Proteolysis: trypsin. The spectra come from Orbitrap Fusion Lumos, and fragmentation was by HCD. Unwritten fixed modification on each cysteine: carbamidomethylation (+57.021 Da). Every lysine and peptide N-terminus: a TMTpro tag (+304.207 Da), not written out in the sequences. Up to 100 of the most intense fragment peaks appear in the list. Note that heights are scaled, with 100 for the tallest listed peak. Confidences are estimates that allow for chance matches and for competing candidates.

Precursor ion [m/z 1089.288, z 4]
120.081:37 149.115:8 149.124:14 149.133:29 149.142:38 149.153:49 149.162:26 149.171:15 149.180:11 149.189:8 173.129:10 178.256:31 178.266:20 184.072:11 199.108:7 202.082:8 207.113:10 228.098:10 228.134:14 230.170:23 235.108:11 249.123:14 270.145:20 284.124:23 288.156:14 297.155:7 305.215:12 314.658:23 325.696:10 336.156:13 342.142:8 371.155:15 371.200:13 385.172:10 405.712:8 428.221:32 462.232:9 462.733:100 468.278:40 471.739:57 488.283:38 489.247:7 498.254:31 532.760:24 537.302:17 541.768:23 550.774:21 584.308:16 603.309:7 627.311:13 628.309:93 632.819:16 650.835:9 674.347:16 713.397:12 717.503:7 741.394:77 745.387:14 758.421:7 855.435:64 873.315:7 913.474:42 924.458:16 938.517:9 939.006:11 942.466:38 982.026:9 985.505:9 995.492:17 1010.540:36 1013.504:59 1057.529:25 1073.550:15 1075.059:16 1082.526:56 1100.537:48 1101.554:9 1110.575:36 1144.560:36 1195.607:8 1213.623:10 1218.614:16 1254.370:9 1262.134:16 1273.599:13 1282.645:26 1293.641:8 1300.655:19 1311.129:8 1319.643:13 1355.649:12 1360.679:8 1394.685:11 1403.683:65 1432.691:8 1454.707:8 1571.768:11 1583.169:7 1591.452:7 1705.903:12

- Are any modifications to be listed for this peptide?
  Modifications to report: none.

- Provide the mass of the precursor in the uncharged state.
  4353.123 Da, i.e. (m/z − 1.00728) × 4.

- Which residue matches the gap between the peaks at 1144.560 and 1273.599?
  Between the peaks lies a gap of 129.039, matching glutamate (E), for which the residue mass is 129.043.

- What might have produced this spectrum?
  YCINSASLSFTPADSSEAEGSGIKESGSPAAADRAEL (99%)

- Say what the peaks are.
  Imm-F	120.081
int. NS-H2O	184.072
int. TP	199.108
int. NS	202.082
int. SF-CO	207.113
int. IN	228.134
int. SF	235.108
int. FT	249.123
int. TPA	270.145
int. PAD	284.124
int. SLS	288.156
intact tag	305.215
int. SFT	336.156
int. PADS	371.155
int. TPAD	385.172
b1+	468.278
y4+	488.283
y5+	603.309
b2+	628.309
y6+	674.347
a3+	713.397
b3+	741.394
y7+	745.387
b4+	855.435
y9+	913.474
b5-H2O+	924.458
y16++	938.517
b5+	942.466
y17++	982.026
a6+	985.505
b6-H2O+	995.492
y18++	1010.540
b6+	1013.504
y11+	1057.529
y19++	1075.059
b7-H2O+	1082.526
b7+	1100.537
y20++	1110.575
y12+	1144.560
b8-H2O+	1195.607
b8+	1213.623
y22++	1218.614
y23++	1262.134
y13+	1273.599
b9-H2O+	1282.645
b9+	1300.655
y24-NH3++	1311.129
y24++	1319.643
y26-H2O++	1394.685
y26++	1403.683
y14+	1705.903

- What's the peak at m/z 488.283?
  That's y4+ at m/z 488.283, in other words the last 4 residues (RAEL), charge 1+.

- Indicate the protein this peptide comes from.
  Methionine-R-sulfoxide reductase B3, mitochondrial (Msrb3, Q8BU85), residues 217 to 253.